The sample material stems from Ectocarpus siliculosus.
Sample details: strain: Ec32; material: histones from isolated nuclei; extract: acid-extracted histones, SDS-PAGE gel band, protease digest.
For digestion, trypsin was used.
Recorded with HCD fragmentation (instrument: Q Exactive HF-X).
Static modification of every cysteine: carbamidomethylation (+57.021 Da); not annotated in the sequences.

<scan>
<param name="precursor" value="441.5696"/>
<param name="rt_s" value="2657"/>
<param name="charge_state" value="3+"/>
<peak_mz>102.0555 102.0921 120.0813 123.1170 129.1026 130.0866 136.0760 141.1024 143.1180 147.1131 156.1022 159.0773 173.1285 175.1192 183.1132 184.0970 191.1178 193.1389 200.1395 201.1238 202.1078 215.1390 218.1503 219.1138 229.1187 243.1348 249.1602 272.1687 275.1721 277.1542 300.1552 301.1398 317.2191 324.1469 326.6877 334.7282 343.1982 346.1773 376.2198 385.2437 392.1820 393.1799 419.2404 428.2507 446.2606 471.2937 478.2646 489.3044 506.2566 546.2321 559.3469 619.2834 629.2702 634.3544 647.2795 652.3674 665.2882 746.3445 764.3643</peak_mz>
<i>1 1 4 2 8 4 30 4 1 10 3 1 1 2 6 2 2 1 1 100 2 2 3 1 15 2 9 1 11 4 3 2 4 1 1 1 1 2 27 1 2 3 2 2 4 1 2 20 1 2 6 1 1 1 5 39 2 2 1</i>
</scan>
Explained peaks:
147.1131: y1
317.2191: y3
446.2606: y4
559.3469: y5
665.2882: b5
764.3643: b6
129.1026: y1-H2O
130.0866: y1-NH3
428.2507: y4-H2O
546.2321: b4-H2O
647.2795: b5-H2O
324.1469: b5-H2O 2+
746.3445: b6-H2O
102.0555: a1
136.0760: immonium Y
Ranking:
#1 EYRDTVLEGIK, probability 99%
Theoretical neutral mass: 1321.6878 Da
Explained intensity: 22%
Bond coverage: 5 of 10
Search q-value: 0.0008
Residues whose order the peaks leave open: E1-T5, G9-I10
Likely co-fragmented peptide: DLYITGAK, 2+, precursor 440.74. Ions: y2 218.1503, b2 229.1187, y3 275.1721, y4 376.2198, b3 392.1820, y5 489.3044, y6 652.3674